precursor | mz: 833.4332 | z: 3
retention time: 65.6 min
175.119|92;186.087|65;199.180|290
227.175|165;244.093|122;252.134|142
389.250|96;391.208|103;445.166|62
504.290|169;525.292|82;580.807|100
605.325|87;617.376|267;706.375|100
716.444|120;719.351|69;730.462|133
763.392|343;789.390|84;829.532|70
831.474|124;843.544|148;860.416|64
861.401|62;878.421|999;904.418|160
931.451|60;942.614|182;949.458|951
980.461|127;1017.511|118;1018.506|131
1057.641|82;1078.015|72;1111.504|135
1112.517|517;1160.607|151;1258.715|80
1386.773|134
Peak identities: 175.119 = y1 +R, 389.250 = y3 +IT, 605.325 = y5 +TD, 706.375 = y6 +T, 763.392 = y7 +G, 878.421 = y8 +N[Deamidated], 949.458 = y9 +A, 1112.517 = y10 +Y, 227.175 = b2 +IL, 617.376 = b6, 730.462 = b7 +L, 843.544 = b8 +L, 942.614 = b9 +V, 1057.641 = b10 +D, 1258.715 = b13 +SGG, 1386.773 = b14 +Q, 860.416 = y8-H2O, 861.401 = y8-NH3, 931.451 = y9-H2O, 199.180 = a2, 186.087 = internal-GQ, 244.093 = internal-AN[Deamidated]G, 391.208 = internal-PGHV, 504.290 = internal-PGHVL
Leading candidate: ILPGHVLLVDSGGQYAN[Deamidated]GTTDITR (confident)
Modifications: deamidation on N17
Elemental formula: C109H176N30O37
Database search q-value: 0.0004
Measured neutral mass: 2497.278 Da

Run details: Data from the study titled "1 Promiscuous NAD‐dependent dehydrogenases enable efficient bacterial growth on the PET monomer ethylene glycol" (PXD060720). The biological material was derived from Paracoccus denitrificans SD1. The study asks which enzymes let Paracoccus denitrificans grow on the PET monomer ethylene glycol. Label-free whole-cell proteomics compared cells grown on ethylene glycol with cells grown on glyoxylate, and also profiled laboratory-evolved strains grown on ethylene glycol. Sample details: material: cells. Protease for the digest: trypsin. Fragmentation by HCD; spectra measured on Orbitrap Exploris 480.